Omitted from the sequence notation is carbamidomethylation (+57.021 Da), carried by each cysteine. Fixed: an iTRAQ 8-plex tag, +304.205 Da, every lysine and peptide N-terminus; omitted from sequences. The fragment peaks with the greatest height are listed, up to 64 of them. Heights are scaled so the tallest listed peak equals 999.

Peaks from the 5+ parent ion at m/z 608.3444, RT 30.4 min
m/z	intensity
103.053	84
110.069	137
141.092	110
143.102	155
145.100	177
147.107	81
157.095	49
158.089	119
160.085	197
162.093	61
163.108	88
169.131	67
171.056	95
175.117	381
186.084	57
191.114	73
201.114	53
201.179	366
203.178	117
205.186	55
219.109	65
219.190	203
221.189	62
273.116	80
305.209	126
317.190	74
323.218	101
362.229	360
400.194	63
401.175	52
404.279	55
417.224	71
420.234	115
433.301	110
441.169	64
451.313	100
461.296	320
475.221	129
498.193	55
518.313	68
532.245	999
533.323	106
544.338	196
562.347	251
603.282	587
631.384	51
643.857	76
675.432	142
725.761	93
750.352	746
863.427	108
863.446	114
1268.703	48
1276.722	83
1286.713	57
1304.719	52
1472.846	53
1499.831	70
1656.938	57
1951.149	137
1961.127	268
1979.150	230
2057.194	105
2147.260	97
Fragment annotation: 175.117 y1, 475.221 y4, 532.245 y5, 603.282 y6, 750.352 y7, 863.446 y8, 362.229 b1, 461.296 b2, 562.347 b3, 675.432 b4, 631.384 b12^3, 1979.150 b13, 725.761 b15^3, 158.089 y1-17, 273.116 y2-17, 400.194 y3-18, 401.175 y3-17, 544.338 b3-18, 1961.127 b13-18, 433.301 a2, 1951.149 a13, 417.224 int PYR, 305.209 cleaved tag
Top candidate: GVTIPYRPKPSSSPVIFAGGQDR
P(correct): 99%
Molecular formula: C123[13C]14H221N37[15N]2O38; Monoisotopic mass: 3036.6970 Da; Intensity explained: 59%; Bond coverage: 12 of 22; Source protein: Poly(rC)-binding protein 2 (Pcbp2, Q61990); Protein positions: 173-195; Precursor neutral mass: 3036.686 Da; Order taken from the database: P5-S12, P14-V15, G20-D22

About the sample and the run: The sample originates from Mus musculus. Conditions of this sample: material: cultured fibroblast cells; time: 24 h treatment; medium: DMEM with 10% fetal bovine serum; mixed in run: normal NIH-3T3 and Ras-transformed NIH-3T3 cells treated with vehicle (DMSO), geldanamycin, PU-H71 or pochoxime A. Cleavage enzyme: trypsin. Which instrument? TripleTOF 5600.